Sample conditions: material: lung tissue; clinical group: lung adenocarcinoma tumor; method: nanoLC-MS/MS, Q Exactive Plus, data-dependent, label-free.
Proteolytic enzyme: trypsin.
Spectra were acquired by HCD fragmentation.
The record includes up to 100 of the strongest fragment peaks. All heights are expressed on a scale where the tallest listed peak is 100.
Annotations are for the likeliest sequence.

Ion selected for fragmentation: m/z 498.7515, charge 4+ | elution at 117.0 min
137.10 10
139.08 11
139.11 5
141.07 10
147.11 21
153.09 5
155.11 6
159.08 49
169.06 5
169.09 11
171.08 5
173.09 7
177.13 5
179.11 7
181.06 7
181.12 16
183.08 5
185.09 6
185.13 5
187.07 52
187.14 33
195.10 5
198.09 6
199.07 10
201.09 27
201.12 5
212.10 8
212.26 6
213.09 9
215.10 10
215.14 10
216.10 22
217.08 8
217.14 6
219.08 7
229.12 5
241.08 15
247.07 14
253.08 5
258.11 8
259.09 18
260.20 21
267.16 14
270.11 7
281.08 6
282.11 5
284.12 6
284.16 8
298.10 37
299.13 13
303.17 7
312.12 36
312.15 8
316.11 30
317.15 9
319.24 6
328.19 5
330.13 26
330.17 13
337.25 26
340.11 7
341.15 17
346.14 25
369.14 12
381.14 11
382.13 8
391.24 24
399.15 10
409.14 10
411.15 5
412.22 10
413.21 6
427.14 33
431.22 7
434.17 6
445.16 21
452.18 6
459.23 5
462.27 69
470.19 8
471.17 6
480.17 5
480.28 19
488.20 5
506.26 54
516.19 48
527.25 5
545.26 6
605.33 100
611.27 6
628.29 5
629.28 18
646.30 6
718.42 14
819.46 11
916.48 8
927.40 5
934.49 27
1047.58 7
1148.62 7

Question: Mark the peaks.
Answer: 605.33 y5, 506.26 y4, 187.07 b2, 159.08 a2, 516.19 b5, 298.10 b3-H2O, 312.12 int AEE-H2O, 187.14 int TI-CO, 427.14 b4-H2O, 316.11 b3, 934.49 y8, 201.09 int AE, 330.13 int AEE, 346.14 int VDM, 391.24 y3, 216.10 int SQ, 445.16 b4, 260.20 y2, 147.11 y1, 629.28 b6, 259.09 int EE, 241.08 int EE-H2O, 718.42 y6, 247.07 int DM, 299.13 int SQT-H2O, 330.17 int TID, 819.46 y7, 215.14 int TI, 199.07 int DT-H2O, 215.10 int VD, 317.15 int SQT, 217.08 int DT, 312.15 int TID-H2O, 916.48 y8-H2O, 1047.58 y9, 173.09 int AE-CO, 219.08 int DM-CO, 303.17 y5++, 1148.62 y10, 611.27 b6-H2O, 198.09 int SQ-H2O, 169.06 b2-H2O, 183.08 int AE-H2O, 459.23 int IVDM, 927.40 b9-H2O, 229.12 int ID, 201.12 int IS, 488.20 a5, 328.19 int IVD

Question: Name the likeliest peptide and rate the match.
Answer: DAEEAISQTIDTIVDMIK
How sure: 99%
Other candidates: none

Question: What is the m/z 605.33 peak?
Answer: The peak at m/z 605.33 is y5: the last 5 residues (VDMIK), charge 1+.

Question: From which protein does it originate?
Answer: Collagen alpha-1(VI) chain (COL6A1, P12109), residues 223 to 240.

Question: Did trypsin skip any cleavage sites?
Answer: No site was missed.